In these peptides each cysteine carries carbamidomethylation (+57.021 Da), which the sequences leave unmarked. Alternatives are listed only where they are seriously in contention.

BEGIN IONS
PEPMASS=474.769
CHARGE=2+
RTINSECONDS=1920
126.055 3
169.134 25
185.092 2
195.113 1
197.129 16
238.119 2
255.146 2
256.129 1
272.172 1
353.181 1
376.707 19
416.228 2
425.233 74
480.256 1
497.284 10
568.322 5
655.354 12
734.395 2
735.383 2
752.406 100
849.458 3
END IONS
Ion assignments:
| m/z | ion |
|---|---|
| 752.406 | y7 |
| 425.233 | y8²⁺ |
| 169.134 | a2 |
| 376.707 | y7²⁺ |
| 197.129 | b2 |
| 655.354 | y6 |
| 497.284 | y4 |
| 568.322 | y5 |
| 849.458 | y8 |
| 255.146 | y2-NH3 |
| 735.383 | y7-NH3 |
| 416.228 | y8-H2O²⁺ |
| 238.119 | PSA-H2O internal |
| 185.092 | PS internal |
| 734.395 | y7-H2O |
| 353.181 | PPSA internal |
| 272.172 | y2 |
| 195.113 | PP internal |
| 256.129 | PSA internal |
| 480.256 | y4-NH3 |
Proposed peptide: VPPSAPQPR
Confidence in the match: confident, 99%
Mods: none | Matched intensity: 99% | Species: Homo sapiens | Precursor neutral mass: 947.523 Da | Order not fixed by the main ion series: P6-Q7, P8-R9

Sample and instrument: The sample material stems from Homo sapiens. Frag. method: HCD.